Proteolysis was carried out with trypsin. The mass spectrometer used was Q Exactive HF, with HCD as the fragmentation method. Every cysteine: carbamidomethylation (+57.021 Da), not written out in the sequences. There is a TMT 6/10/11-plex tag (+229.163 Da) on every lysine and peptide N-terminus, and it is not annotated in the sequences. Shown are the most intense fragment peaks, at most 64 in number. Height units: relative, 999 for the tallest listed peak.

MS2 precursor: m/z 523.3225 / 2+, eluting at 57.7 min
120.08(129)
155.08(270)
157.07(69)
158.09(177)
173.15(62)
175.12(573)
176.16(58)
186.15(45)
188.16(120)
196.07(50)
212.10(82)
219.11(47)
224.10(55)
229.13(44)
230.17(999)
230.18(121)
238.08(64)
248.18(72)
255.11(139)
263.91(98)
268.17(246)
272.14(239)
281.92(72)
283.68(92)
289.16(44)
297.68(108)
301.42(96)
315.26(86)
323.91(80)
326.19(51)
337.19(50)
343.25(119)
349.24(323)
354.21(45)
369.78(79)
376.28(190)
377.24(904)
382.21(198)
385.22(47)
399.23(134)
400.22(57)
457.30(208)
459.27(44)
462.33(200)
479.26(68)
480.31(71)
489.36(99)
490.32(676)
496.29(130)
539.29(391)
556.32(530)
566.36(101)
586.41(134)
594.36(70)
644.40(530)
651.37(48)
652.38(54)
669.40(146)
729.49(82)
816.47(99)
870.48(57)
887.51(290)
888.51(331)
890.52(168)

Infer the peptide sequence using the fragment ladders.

Neutral precursor mass: 1044.630 Da, from m/z 523.3225 at charge 2+.

In the y series, reading runs from the C-terminus and begins at water plus a proton (19.018):
y1 175.12: +156.10 = R
y2 289.16: +114.04 = N
y4 459.27: +170.11 = perhaps A + V, or G + L/I (order unknown)
y5 556.32: +97.05 = P
y6 669.40: +113.08 = L/I
From the last y ion to the intact peptide (MH+): 376.24 = F with the terminal +229.16

b series, reading in from the N-terminus, initial value a proton (1.007):
b1 377.24: +376.23 = F with the terminal +229.16
b2 490.32: +113.08 = L/I
b4 644.40: +154.08 = perhaps G + P (order unknown)
Gap between the last b ion and the whole peptide (MH+, less water): 383.23 = a gap that this step does not resolve

Between the cleavages of b 644.40 and y 459.27, by the precursor mass: 57.02 = G
Between the cleavages of b 644.40 and y 289.16, by the precursor mass: 113.08 = L/I

The spectrum is assigned to FIPGLNR, calculated mass 1044.628 Da. These steps cannot tell L from I.

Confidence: 0.99
Peaks accounted for: 120.08 [imm. F], 155.08 [int. PG], 158.09 [y1-NH3], 175.12 [y1], 230.17 [tag ion], 268.17 [int. IPG], 272.14 [y2-NH3], 289.16 [y2], 349.24 [a1], 377.24 [b1], 382.21 [int. PGLN], 385.22 [y3-NH3], 459.27 [y4], 462.33 [a2], 490.32 [b2], 539.29 [y5-NH3], 556.32 [y5], 644.40 [b4], 652.38 [y6-NH3], 669.40 [y6]